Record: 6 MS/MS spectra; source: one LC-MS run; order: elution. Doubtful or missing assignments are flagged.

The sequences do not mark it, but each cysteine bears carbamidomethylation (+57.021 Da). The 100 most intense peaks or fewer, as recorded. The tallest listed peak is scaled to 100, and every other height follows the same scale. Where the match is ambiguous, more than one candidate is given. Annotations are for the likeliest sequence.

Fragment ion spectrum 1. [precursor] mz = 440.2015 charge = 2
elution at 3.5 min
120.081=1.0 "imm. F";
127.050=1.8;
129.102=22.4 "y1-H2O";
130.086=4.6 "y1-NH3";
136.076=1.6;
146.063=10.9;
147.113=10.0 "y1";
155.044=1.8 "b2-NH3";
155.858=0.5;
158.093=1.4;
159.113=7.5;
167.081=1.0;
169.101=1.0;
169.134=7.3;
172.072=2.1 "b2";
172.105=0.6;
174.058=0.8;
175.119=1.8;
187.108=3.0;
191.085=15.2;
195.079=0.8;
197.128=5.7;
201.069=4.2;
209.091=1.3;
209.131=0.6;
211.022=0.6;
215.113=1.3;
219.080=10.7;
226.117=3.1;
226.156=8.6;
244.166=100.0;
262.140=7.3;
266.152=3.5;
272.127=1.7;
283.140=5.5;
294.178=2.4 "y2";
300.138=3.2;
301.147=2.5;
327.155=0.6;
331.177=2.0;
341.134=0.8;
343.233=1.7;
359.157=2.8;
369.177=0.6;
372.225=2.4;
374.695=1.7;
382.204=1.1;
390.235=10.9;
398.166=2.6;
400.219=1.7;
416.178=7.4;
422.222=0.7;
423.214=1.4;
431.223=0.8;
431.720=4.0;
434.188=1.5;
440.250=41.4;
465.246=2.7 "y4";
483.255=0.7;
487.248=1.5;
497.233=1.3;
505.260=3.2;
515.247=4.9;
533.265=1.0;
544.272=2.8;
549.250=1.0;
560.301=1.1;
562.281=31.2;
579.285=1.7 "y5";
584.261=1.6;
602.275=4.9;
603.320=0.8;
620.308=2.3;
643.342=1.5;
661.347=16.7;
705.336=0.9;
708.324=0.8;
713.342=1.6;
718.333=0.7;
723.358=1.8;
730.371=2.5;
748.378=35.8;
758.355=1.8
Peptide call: GNENGNFK 0.90
Theoretical neutral mass: 878.3882 Da
Precursor error: +0.2 ppm
Bonds covered: 5 of 7
Probably mixed in: MSVGDKDK (2+), giving b2 219.08, y2 262.14, y3 390.24, y4 505.26, y5 562.28, y6 661.35, y7 748.38

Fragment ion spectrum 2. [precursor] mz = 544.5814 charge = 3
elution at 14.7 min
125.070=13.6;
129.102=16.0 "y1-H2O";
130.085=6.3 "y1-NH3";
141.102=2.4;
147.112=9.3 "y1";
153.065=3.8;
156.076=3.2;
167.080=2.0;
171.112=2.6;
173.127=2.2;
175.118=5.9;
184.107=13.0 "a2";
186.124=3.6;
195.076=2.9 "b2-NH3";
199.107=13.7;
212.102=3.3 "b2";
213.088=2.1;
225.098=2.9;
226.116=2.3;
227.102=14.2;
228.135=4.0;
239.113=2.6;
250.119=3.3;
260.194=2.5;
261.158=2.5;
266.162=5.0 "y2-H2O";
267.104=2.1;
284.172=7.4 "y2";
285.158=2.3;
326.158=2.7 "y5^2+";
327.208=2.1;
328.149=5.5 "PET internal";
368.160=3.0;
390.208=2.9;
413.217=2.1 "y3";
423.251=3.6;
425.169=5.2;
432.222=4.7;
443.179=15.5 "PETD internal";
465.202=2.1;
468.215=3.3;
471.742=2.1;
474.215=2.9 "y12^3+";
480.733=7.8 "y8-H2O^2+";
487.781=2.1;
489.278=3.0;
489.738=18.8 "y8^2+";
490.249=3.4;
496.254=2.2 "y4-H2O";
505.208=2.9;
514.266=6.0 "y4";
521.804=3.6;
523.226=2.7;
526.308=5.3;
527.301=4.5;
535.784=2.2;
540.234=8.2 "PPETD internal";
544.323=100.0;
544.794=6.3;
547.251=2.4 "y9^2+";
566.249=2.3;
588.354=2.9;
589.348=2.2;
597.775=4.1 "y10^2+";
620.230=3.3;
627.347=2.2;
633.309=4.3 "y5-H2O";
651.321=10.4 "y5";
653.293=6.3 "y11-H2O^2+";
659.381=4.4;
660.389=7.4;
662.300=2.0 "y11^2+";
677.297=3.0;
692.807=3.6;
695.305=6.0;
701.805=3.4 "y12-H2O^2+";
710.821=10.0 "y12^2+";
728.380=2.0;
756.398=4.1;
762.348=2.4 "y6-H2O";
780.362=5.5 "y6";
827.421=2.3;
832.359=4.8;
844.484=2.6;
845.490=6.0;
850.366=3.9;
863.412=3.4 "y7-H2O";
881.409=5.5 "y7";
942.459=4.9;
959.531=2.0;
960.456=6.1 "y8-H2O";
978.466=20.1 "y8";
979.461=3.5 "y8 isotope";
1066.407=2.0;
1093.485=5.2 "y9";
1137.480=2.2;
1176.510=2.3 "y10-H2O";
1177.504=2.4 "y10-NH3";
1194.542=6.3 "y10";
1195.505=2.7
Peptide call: NPPETDPTEHTEHK 0.99
Theoretical neutral mass: 1630.7223 Da
Precursor error: +0.0 ppm
Bonds covered: 12 of 13

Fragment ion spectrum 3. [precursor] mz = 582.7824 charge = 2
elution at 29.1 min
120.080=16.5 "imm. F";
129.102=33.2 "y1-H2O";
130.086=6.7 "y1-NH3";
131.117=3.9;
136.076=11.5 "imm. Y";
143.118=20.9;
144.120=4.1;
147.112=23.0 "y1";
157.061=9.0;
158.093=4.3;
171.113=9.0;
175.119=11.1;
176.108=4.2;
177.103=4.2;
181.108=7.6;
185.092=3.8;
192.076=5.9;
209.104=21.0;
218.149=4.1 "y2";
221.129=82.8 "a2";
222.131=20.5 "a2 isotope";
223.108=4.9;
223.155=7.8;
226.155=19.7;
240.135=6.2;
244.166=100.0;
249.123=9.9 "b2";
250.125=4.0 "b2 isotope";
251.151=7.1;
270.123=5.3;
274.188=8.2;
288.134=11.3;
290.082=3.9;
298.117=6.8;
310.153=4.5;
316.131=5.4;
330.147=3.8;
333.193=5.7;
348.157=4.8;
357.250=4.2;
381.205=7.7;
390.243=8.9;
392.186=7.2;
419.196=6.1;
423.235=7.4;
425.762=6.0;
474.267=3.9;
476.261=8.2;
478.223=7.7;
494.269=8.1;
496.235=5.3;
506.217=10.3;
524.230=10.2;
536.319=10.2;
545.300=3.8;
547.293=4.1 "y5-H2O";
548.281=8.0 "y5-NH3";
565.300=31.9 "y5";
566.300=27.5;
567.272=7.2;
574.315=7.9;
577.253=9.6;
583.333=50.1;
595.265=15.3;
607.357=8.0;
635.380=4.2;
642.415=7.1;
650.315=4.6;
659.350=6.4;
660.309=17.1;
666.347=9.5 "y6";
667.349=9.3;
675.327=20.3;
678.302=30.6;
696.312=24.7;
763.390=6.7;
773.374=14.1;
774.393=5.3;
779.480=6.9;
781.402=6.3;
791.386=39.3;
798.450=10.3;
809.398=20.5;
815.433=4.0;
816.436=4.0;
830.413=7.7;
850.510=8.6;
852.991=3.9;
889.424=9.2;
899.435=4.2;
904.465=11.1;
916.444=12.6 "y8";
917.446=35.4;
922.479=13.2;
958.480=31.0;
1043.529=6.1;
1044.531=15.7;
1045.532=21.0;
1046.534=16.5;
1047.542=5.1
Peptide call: TFSYTPSYAK 0.99
Theoretical neutral mass: 1163.5499 Da
Precursor error: +0.3 ppm
Bonds covered: 5 of 9
Probably mixed in: AVLCEKPMGVNAAEVR (3+), giving b2 171.11, y1 175.12, y2 274.19, y4 474.27, y6 659.35, y8 815.43, y10 1043.53

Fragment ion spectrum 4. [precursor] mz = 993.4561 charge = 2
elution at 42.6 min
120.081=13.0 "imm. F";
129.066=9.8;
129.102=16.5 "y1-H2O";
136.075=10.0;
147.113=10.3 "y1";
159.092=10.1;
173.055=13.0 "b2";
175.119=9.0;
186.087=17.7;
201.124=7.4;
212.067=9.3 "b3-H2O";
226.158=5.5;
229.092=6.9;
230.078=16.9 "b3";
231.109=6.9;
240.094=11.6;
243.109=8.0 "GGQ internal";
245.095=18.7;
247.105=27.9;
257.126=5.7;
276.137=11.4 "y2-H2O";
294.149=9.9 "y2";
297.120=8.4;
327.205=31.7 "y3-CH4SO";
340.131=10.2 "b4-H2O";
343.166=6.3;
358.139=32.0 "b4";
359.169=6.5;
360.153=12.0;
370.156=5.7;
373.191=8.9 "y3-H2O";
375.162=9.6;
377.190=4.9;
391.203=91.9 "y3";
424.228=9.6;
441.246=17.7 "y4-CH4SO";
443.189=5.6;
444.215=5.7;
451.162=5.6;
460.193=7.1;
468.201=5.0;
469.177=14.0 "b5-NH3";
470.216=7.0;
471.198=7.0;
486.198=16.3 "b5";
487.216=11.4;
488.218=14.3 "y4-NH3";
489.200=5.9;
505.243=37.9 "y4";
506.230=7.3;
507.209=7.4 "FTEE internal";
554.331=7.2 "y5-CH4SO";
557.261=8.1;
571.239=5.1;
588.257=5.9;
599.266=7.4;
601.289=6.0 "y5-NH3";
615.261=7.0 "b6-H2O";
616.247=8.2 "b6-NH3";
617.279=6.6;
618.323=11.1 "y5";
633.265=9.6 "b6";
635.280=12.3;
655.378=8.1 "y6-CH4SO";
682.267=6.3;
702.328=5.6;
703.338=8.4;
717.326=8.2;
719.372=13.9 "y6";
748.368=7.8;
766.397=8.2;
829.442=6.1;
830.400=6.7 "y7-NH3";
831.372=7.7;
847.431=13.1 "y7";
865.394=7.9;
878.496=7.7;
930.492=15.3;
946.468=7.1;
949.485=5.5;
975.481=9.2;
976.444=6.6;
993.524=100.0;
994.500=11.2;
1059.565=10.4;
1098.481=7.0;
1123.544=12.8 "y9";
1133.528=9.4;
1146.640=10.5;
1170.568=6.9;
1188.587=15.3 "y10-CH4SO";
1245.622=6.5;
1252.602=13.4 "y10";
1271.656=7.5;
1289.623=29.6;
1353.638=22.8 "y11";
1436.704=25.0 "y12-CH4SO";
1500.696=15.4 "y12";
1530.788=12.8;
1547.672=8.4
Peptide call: DGGQQFTEEFQTLNPM[+15.9949]K 0.90
Theoretical neutral mass: 1984.8837 Da
Precursor error: +7.0 ppm
Bonds covered: 14 of 16

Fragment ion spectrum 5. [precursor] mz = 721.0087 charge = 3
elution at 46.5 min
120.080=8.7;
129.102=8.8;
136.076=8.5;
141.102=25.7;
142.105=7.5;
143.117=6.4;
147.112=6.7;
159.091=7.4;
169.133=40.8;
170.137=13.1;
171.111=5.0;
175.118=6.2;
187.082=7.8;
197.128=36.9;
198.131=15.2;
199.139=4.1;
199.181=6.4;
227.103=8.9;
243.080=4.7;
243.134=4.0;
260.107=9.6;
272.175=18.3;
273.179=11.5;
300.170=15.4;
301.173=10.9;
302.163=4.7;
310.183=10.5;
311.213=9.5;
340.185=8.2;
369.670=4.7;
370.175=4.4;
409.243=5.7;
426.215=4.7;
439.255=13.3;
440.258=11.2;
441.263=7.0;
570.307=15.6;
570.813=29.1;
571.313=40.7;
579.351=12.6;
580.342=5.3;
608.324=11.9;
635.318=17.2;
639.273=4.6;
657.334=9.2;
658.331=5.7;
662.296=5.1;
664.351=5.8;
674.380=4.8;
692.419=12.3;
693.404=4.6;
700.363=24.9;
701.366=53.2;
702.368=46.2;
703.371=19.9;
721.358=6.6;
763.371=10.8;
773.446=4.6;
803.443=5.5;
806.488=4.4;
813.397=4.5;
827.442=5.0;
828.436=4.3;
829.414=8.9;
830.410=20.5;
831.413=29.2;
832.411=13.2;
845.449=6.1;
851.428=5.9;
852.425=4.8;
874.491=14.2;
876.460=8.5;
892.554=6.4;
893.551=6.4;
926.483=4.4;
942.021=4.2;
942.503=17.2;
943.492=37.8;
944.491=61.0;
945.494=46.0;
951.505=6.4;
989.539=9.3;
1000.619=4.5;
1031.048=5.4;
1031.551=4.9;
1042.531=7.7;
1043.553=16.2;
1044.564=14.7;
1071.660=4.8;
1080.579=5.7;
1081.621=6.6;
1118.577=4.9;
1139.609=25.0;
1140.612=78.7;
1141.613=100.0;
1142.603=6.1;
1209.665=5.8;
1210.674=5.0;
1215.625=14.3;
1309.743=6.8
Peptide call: no peptide assigned
A peptide near this m/z would explain some peaks: LLPELLQPYAER (2+), giving y1 175.12, y5 635.32, y6 763.37, y7 876.46, y8 989.54, y9 1118.58

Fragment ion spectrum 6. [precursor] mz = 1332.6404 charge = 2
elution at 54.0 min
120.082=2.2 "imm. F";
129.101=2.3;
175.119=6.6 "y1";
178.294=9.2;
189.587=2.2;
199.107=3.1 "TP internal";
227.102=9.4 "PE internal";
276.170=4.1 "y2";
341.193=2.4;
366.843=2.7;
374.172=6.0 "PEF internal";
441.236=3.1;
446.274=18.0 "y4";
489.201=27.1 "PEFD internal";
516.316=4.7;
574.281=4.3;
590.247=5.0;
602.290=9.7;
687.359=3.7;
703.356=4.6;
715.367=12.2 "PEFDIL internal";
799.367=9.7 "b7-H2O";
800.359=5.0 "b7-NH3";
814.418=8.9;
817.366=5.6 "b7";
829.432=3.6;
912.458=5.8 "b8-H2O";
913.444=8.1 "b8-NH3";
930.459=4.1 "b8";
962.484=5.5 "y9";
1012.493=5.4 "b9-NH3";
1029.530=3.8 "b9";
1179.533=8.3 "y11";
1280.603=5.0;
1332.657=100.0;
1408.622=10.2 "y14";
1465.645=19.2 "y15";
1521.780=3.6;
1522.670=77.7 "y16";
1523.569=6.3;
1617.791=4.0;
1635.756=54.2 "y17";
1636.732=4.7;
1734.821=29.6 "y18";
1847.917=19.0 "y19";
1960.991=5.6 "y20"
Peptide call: NTPEFDILVIGGGATGCGCALDAVTR 0.90
Theoretical neutral mass: 2663.2683 Da
Precursor error: -0.8 ppm
Bonds covered: 12 of 25

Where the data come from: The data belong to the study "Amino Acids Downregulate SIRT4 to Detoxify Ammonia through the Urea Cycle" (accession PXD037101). Sample organism: Mus musculus. The sample: material: liver; extract: carbamyl-lysine peptide immunoenrichment. Protein cleavage by trypsin. Instrument: Orbitrap Fusion Lumos (fragmentation by HCD).